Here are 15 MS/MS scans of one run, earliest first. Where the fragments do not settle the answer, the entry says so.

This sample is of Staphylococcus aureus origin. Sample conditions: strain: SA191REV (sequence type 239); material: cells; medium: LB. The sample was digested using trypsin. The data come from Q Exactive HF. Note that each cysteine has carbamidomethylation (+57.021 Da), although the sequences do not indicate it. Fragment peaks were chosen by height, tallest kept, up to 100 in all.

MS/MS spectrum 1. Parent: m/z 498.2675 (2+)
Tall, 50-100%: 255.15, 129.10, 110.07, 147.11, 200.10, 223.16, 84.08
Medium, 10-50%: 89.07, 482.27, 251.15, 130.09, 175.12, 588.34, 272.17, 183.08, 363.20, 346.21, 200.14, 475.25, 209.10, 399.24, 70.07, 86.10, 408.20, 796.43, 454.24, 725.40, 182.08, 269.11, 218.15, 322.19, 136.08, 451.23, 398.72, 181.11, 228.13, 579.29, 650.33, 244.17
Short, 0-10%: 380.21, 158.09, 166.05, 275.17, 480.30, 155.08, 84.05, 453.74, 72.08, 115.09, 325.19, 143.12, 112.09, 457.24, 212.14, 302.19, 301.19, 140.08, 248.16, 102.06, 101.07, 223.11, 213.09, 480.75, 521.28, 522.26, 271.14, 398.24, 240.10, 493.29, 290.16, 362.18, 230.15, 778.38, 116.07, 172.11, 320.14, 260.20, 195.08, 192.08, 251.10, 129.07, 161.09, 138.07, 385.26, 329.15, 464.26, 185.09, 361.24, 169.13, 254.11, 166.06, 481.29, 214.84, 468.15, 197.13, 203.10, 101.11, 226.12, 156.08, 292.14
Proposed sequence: AQAHIEAGAK (0.99)
Order not fixed by the main ion series: A1-Q2
Assigned peaks: 147.11: y_1, 218.15: y_2, 275.17: y_3, 346.21: y_4, 475.25: y_5, 588.34: y_6, 725.40: y_7, 363.20: y_7(2+), 796.43: y_8, 398.72: y_8(2+), 200.10: b_2, 271.14: b_3, 408.20: b_4, 521.28: b_5, 650.33: b_6, 778.38: b_8, 129.10: y_1-18, 130.09: y_1-17, 200.14: y_2-18, 457.24: y_5-18, 453.74: y_9-18(2+), 454.24: y_9-17(2+), 183.08: b_2-17, 254.11: b_3-17, 172.11: a_2, 380.21: a_4, 493.29: a_5, 322.19: int AHI, 329.15: int EAGA, 451.23: int AHIE, 84.05: immonium E-18, 84.08: immonium K-17, 86.10: immonium L/I, 101.07: immonium Q, 101.11: immonium K, 102.06: immonium E, 110.07: immonium H

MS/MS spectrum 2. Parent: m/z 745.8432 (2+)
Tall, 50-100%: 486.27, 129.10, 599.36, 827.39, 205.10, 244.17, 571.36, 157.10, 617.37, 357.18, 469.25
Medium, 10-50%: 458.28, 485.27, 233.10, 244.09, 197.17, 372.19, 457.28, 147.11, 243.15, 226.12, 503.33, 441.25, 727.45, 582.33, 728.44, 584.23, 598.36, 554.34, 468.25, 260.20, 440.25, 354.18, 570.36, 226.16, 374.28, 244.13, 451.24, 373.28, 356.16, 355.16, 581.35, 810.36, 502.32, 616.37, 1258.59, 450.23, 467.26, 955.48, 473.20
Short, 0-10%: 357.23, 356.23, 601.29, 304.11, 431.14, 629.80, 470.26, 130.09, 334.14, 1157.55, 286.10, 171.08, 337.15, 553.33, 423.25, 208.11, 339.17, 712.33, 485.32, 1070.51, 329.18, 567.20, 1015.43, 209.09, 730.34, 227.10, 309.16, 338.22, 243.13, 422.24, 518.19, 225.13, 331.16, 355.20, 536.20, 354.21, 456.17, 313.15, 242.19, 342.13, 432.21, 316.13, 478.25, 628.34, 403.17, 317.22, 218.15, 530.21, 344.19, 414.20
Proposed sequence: TMTSDKPEDNQPK (0.99)
Order not fixed by the main ion series: T1-M2, D9-Q11
Assigned peaks: 147.11: y_1, 244.17: y_2, 601.29: y_5, 730.34: y_6, 827.39: y_7, 414.20: y_7(2+), 955.48: y_8, 478.25: y_8(2+), 1070.51: y_9, 1157.55: y_10, 1258.59: y_11, 629.80: y_11(2+), 233.10: b_2, 334.14: b_3, 536.20: b_5, 129.10: y_1-18, 130.09: y_1-17, 226.16: y_2-18, 354.21: y_3-18, 355.20: y_3-17, 712.33: y_6-18, 810.36: y_7-17, 316.13: b_3-18, 403.17: b_4-18, 518.19: b_5-18, 205.10: a_2, 286.10: int TSD-18, 304.11: int TSD, 313.15: int SDK-18, 331.16: int SDK, 342.13: int PED, 432.21: int TSDK, 456.17: int PEDN, 584.23: int PEDNQ

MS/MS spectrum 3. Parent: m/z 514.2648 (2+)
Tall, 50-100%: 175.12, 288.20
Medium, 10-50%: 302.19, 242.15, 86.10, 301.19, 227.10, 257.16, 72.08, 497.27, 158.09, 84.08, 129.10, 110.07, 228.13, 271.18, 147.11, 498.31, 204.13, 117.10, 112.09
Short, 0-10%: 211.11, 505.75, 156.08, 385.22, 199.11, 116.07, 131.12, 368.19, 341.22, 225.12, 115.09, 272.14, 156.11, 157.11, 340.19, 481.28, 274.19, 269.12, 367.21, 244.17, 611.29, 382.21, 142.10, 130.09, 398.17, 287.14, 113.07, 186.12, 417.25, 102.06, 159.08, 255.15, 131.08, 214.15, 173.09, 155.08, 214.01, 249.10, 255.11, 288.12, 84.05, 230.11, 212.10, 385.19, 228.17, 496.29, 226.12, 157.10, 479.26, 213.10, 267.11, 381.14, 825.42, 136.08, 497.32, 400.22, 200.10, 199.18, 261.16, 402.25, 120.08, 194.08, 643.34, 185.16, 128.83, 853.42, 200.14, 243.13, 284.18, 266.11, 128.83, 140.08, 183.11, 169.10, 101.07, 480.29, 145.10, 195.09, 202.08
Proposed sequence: RNNPELER (0.80)
Assigned peaks: 175.12: y_1, 417.25: y_3, 643.34: y_5, 385.19: b_3, 611.29: b_5, 853.42: b_7, 157.11: y_1-18, 158.09: y_1-17, 287.14: y_2-17, 400.22: y_3-17, 825.42: a_7, 505.75: precursor-17(2+), 340.19: int PEL, 84.05: immonium E-18, 86.10: immonium L/I, 102.06: immonium E, 112.09: immonium R-17

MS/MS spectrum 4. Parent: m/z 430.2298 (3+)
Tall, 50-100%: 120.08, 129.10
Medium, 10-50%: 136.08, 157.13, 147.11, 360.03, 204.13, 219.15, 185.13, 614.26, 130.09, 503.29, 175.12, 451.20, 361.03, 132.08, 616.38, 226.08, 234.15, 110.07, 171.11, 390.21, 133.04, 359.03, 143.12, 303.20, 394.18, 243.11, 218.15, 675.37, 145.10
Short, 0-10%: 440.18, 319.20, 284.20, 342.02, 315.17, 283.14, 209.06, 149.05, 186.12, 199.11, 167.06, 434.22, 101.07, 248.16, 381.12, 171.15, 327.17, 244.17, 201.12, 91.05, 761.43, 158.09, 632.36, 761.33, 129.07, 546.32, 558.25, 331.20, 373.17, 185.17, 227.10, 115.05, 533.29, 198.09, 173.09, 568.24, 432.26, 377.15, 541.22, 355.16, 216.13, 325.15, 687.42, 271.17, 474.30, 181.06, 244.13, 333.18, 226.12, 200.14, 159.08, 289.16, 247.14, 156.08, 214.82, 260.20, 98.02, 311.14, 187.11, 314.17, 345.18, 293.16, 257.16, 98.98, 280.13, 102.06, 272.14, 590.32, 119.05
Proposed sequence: KDENAVVVDATK (0.90)
Order not fixed by the main ion series: K1-D2, N4-A5
Assigned peaks: 147.11: y_1, 248.16: y_2, 319.20: y_3, 434.22: y_4, 533.29: y_5, 632.36: y_6, 244.13: b_2, 373.17: b_3, 558.25: b_5, 129.10: y_1-18, 130.09: y_1-17, 226.12: b_2-18, 227.10: b_2-17, 355.16: b_3-18, 541.22: b_5-17, 216.13: a_2, 345.18: a_3, 102.06: immonium E

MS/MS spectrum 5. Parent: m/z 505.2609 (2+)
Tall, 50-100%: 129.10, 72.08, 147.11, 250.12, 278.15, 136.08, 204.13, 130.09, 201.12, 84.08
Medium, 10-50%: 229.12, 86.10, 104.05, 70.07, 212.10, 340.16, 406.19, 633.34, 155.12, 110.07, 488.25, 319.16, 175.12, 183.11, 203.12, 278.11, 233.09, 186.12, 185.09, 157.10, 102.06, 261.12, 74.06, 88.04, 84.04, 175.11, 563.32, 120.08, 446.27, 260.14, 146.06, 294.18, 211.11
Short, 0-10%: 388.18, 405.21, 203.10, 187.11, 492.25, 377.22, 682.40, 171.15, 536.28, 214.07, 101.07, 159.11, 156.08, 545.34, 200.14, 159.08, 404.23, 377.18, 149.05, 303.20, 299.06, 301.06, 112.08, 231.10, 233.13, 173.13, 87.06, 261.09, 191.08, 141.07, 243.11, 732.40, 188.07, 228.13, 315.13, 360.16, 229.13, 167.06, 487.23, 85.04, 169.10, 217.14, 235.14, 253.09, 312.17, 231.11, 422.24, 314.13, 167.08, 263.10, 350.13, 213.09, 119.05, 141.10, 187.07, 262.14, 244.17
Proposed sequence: NYVPNQFK (0.99)
Order not fixed by the main ion series: N1-Y2
Assigned peaks: 147.11: y_1, 294.18: y_2, 422.24: y_3, 536.28: y_4, 633.34: y_5, 732.40: y_6, 278.11: b_2, 377.18: b_3, 129.10: y_1-18, 130.09: y_1-17, 404.23: y_3-18, 405.21: y_3-17, 261.09: b_2-17, 360.16: b_3-17, 87.06: a_1, 250.12: a_2, 340.16: int PNQ, 487.23: int PNQF, 70.07: immonium P, 72.08: immonium V, 84.04: immonium Q-17, 84.08: immonium K-17, 101.07: immonium Q, 120.08: immonium F, 136.08: immonium Y

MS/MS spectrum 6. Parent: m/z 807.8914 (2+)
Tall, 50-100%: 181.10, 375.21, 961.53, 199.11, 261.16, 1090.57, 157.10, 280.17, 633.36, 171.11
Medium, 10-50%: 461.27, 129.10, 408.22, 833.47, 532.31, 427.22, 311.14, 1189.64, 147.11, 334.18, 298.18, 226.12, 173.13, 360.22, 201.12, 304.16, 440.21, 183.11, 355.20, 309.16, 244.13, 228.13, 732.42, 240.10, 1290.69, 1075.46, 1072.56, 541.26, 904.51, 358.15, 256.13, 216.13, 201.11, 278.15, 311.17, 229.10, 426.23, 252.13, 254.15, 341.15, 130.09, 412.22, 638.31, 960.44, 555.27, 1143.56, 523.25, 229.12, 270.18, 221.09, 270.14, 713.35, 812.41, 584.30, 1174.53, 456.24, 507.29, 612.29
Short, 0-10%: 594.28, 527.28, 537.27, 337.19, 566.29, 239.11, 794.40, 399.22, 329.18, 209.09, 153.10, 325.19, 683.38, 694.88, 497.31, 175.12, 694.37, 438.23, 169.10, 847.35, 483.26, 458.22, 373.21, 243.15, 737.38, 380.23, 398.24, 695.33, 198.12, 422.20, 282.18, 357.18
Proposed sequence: QQALVDINEANDER (0.90)
Order not fixed by the main ion series: Q1-L4, N8-D12
Assigned peaks: 175.12: y_1, 304.16: y_2, 847.35: y_7, 960.44: y_8, 1075.46: y_9, 1174.53: y_10, 239.11: b_2-18, 240.10: b_2-17, 311.14: b_3-17, 638.31: b_6-17
Likely also present: VGAPTVEGATVTATVNK [z=2] - 147.11: y_1, 157.10: b_2, 228.13: b_3, 261.16: y_2, 325.19: b_4, 360.22: y_3, 426.23: b_5, 461.27: y_4, 532.31: y_5, 633.36: y_6, 732.42: y_7, 833.47: y_8, 904.51: y_9, 961.53: y_10, 1090.57: y_11, 1189.64: y_12, 1290.69: y_13

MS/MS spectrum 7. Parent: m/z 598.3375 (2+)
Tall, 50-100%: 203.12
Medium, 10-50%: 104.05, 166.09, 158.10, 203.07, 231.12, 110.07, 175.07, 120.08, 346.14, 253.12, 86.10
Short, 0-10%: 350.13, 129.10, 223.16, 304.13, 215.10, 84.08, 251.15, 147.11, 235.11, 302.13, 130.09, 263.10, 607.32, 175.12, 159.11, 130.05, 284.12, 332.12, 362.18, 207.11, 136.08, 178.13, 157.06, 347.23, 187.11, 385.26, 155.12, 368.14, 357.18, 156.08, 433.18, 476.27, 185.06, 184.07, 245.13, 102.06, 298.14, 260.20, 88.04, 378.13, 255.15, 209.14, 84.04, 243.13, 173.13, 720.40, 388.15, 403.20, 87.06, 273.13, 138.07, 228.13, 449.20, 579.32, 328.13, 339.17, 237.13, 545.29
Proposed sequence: HLEGGIIESIK (0.90)
Order not fixed by the main ion series: H1-L2, E3-I6
Assigned peaks: 147.11: y_1, 260.20: y_2, 347.23: y_3, 476.27: y_4, 251.15: b_2, 607.32: b_6, 720.40: b_7, 129.10: y_1-18, 130.09: y_1-17, 362.18: b_3-18, 223.16: a_2, 579.32: a_6, 84.04: immonium E-18, 84.08: immonium K-17, 86.10: immonium L/I, 102.06: immonium E, 110.07: immonium H

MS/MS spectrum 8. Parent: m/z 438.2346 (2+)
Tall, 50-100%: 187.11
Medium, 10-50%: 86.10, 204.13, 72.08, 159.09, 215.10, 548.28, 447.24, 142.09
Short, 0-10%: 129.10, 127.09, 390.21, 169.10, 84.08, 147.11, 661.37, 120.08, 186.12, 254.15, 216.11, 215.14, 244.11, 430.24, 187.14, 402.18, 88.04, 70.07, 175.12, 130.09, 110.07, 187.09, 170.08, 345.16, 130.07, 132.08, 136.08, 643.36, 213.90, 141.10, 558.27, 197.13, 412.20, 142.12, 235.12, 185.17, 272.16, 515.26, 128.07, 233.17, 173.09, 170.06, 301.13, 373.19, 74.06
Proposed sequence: DVLTGWGK (0.99)
Order not fixed by the main ion series: D1-V2
Assigned peaks: 147.11: y_1, 204.13: y_2, 390.21: y_3, 447.24: y_4, 548.28: y_5, 661.37: y_6, 215.10: b_2, 129.10: y_1-18, 130.09: y_1-17, 186.12: y_2-18, 373.19: y_3-17, 643.36: y_6-18, 88.04: a_1, 187.11: a_2, 187.14: int LT-28, 197.13: int LT-18, 215.14: int LT, 216.11: int GW-28, 244.11: int GW, 254.15: int LTG-18, 272.16: int LTG, 301.13: int GWG, 345.16: int TGW, 402.18: int TGWG, 72.08: immonium V, 74.06: immonium T, 84.08: immonium K-17, 86.10: immonium L/I, 159.09: immonium W

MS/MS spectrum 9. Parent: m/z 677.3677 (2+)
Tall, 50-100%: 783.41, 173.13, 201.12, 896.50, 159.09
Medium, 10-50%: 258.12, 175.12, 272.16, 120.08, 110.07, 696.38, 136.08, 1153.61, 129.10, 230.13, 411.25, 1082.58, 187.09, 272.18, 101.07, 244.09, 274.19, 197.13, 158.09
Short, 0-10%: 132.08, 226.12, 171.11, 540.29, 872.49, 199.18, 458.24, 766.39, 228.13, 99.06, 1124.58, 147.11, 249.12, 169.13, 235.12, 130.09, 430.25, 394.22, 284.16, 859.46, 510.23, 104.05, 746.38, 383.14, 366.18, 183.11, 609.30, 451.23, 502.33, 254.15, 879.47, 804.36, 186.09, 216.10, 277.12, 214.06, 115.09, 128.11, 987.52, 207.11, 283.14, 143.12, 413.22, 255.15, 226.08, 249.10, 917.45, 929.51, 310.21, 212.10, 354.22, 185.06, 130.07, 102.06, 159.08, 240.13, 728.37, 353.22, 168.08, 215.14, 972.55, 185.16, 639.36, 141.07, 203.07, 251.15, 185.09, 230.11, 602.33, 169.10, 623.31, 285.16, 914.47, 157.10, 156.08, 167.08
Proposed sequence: TVAWISGVEHVR (0.99)
Order not fixed by the main ion series: T1-V2
Assigned peaks: 175.12: y_1, 274.19: y_2, 411.25: y_3, 540.29: y_4, 639.36: y_5, 696.38: y_6, 783.41: y_7, 896.50: y_8, 1082.58: y_9, 1153.61: y_10, 201.12: b_2, 272.16: b_3, 458.24: b_4, 158.09: y_1-17, 394.22: y_3-17, 766.39: y_7-17, 879.47: y_8-17, 183.11: b_2-18, 254.15: b_3-18, 173.13: a_2, 430.25: a_4, 129.10: int GV-28, 143.12: int VA-28, 157.10: int GV, 171.11: int VA, 230.13: int AW-28, 258.12: int AW, 366.18: int VEH, 102.06: immonium E, 110.07: immonium H, 159.09: immonium W

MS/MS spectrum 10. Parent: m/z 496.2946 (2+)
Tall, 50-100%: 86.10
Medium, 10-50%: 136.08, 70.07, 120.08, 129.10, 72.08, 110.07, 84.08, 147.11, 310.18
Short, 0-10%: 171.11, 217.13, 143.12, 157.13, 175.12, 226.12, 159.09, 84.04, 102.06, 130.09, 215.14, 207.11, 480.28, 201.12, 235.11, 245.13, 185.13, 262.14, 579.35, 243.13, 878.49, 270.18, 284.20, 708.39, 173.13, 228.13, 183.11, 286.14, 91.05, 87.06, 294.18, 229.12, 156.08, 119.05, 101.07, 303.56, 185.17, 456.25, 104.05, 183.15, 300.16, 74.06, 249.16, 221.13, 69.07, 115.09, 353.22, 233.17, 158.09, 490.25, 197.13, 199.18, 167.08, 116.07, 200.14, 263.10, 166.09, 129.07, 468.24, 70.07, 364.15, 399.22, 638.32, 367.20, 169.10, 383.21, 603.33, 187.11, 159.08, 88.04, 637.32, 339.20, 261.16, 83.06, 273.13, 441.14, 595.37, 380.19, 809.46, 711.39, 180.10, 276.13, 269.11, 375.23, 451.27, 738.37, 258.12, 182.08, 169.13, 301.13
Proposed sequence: LGLEVGIYK (0.99)
Order not fixed by the main ion series: G6-I7
Assigned peaks: 147.11: y_1, 310.18: y_2, 480.28: y_4, 579.35: y_5, 708.39: y_6, 878.49: y_8, 171.11: b_2, 284.20: b_3, 129.10: y_1-18, 130.09: y_1-17, 143.12: a_2, 201.12: int EV-28, 215.14: int LE-28, 229.12: int EV, 243.13: int LE, 270.18: int VGI, 286.14: int EVG, 300.16: int GLE, 399.22: int GLEV, 72.08: immonium V, 84.04: immonium E-18, 84.08: immonium K-17, 86.10: immonium L/I, 102.06: immonium E, 136.08: immonium Y

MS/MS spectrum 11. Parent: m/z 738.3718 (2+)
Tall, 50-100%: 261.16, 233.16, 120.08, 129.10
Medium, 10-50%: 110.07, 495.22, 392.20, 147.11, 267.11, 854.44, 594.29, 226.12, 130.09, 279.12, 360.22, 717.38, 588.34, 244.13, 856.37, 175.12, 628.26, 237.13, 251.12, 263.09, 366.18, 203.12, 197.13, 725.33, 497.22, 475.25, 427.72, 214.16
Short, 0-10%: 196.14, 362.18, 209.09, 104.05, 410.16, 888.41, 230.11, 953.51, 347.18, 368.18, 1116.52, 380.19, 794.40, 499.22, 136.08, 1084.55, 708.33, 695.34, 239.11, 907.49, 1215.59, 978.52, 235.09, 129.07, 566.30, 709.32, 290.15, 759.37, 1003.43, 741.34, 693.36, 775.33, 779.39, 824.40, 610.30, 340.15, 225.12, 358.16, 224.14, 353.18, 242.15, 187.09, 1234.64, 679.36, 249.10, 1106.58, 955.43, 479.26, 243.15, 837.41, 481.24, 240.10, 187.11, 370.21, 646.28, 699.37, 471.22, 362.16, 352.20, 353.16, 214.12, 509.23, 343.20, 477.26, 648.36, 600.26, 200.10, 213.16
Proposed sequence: IFMMVHELDVNK (0.99)
Order not fixed by the main ion series: I1-F2
Assigned peaks: 147.11: y_1, 360.22: y_3, 475.25: y_4, 588.34: y_5, 717.38: y_6, 854.44: y_7, 427.72: y_7(2+), 953.51: y_8, 477.26: y_8(2+), 1084.55: y_9, 261.16: b_2, 392.20: b_3, 759.37: b_6, 888.41: b_7, 1116.52: b_9, 1215.59: b_10, 129.10: y_1-18, 130.09: y_1-17, 243.15: y_2-18, 244.13: y_2-17, 343.20: y_3-17, 699.37: y_6-18, 837.41: y_7-17, 233.16: a_2, 214.12: int VN, 235.09: int MM-28, 237.13: int VH, 239.11: int HE-28, 249.10: int HE-18, 251.12: int FM-28, 263.09: int MM, 267.11: int HE, 279.12: int FM, 340.15: int ELD-18, 358.16: int ELD, 362.16: int MMV, 362.18: int HEL-18, 366.18: int VHE, 368.18: int MVH, 380.19: int HEL, 410.16: int FMM, 479.26: int VHEL, 495.22: int HELD, 497.22: int MVHE, 499.22: int MMVH, 509.23: int FMMV, 104.05: immonium M, 110.07: immonium H, 120.08: immonium F

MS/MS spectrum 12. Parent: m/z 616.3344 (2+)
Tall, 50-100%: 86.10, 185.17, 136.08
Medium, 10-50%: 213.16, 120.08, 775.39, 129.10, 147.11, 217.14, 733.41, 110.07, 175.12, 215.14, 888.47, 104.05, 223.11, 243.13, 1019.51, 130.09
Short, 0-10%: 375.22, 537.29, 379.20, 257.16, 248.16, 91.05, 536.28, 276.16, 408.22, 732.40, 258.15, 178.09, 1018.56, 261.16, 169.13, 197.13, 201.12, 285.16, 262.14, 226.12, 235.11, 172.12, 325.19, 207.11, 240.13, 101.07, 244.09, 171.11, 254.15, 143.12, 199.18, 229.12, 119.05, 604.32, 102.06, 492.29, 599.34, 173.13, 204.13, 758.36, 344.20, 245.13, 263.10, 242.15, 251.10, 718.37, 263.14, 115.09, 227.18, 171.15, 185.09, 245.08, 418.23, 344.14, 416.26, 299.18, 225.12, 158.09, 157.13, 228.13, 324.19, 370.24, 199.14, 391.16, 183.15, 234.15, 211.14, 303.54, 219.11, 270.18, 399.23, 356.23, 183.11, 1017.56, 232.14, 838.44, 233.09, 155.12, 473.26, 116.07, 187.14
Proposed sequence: LVMIGNGMAGIR (0.99)
Order not fixed by the main ion series: L1-V2, G7-M8, A9-I11
Assigned peaks: 175.12: y_1, 416.26: y_4, 604.32: y_6, 718.37: y_7, 775.39: y_8, 888.47: y_9, 1019.51: y_10, 213.16: b_2, 344.20: b_3, 158.09: y_1-17, 399.23: y_4-17, 758.36: y_8-17, 185.17: a_2, 242.15: int AGI, 285.16: int IGN, 86.10: immonium L/I, 104.05: immonium M
Likely also present: VIGGGLPVGAFGGK [z=2] - 147.11: y_1, 204.13: y_2, 261.16: y_3, 270.18: b_3, 408.22: y_4, 536.28: y_6, 732.40: y_8

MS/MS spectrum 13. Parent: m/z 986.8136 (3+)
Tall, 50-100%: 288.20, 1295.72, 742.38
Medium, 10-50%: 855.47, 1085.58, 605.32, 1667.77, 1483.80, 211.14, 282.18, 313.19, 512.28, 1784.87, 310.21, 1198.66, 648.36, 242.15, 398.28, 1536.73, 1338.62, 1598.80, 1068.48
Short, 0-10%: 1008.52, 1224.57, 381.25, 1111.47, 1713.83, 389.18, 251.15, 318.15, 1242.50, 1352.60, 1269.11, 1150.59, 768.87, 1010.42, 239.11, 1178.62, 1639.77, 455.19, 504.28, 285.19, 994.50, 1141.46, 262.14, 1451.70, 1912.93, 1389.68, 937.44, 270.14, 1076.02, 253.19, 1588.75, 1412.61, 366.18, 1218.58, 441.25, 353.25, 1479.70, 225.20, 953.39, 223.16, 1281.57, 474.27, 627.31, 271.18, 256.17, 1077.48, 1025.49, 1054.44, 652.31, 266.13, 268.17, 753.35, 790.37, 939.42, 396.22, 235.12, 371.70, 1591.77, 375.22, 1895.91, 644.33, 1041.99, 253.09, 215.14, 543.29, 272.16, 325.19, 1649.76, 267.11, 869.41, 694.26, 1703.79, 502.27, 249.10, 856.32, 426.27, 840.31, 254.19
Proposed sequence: GYPAIVFQHEIDHLNGVMFYDHIDK (0.90)
Order not fixed by the main ion series: G1-P3, V6-Q8, H9-I11, G16-V17, D24-K25
Assigned peaks: 262.14: y_2, 375.22: y_3, 512.28: y_4, 627.31: y_5, 790.37: y_6, 937.44: y_7, 1068.48: y_8, 1224.57: y_10, 1338.62: y_11, 1451.70: y_12, 1588.75: y_13, 1703.79: y_14, 1041.99: y_17(2+), 318.15: b_3, 389.18: b_4, 502.27: b_5, 1076.02: b_19-18(2+), 474.27: a_5

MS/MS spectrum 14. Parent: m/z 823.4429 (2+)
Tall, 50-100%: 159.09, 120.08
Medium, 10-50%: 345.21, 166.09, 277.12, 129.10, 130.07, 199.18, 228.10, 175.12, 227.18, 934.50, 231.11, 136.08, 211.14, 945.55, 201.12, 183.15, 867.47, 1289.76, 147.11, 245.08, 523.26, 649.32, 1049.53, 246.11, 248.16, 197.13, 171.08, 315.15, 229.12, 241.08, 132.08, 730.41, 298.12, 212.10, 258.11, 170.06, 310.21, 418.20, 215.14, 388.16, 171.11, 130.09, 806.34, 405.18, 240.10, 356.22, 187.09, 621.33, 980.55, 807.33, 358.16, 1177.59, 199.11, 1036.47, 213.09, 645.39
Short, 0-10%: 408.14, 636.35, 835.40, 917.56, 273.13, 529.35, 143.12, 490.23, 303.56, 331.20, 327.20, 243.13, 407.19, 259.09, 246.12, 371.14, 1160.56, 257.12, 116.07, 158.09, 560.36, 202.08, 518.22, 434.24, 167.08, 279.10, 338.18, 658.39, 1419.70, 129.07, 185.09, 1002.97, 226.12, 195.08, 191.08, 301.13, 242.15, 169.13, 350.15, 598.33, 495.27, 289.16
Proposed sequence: LIEIQDFEEAAIVR (0.99)
Order not fixed by the main ion series: F7-E8, A10-V13
Assigned peaks: 175.12: y_1, 529.35: y_5, 658.39: y_6, 934.50: y_8, 1049.53: y_9, 1177.59: y_10, 1419.70: y_12, 227.18: b_2, 356.22: b_3, 158.09: y_1-17, 1160.56: y_10-17, 199.18: a_2, 120.08: immonium F

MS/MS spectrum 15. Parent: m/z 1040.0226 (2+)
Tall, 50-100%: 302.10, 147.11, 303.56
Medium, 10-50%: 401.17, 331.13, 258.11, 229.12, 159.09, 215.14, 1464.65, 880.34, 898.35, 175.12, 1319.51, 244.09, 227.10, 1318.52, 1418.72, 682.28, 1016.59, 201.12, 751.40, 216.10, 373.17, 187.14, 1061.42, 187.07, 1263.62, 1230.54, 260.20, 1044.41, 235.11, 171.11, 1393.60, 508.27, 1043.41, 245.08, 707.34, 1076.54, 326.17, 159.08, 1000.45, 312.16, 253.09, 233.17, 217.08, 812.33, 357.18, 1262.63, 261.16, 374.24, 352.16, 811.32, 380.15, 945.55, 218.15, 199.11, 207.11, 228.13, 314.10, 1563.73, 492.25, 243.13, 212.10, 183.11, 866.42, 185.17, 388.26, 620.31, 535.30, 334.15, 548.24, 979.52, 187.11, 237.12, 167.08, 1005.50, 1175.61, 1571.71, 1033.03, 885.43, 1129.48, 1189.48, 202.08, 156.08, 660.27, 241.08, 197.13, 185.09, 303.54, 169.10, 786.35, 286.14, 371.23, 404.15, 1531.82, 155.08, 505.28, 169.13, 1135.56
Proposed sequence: DADVFIGVSVANALSQDMVK (0.99)
Order not fixed by the main ion series: D1-A2, G7-V8, N12-L14, D17-V19
Assigned peaks: 147.11: y_1, 492.25: y_4, 620.31: y_5, 707.34: y_6, 1005.50: y_9, 1076.54: y_10, 1175.61: y_11, 1262.63: y_12, 1418.72: y_14, 1531.82: y_15, 187.07: b_2, 302.10: b_3, 401.17: b_4, 548.24: b_5, 159.08: a_2, 373.17: a_4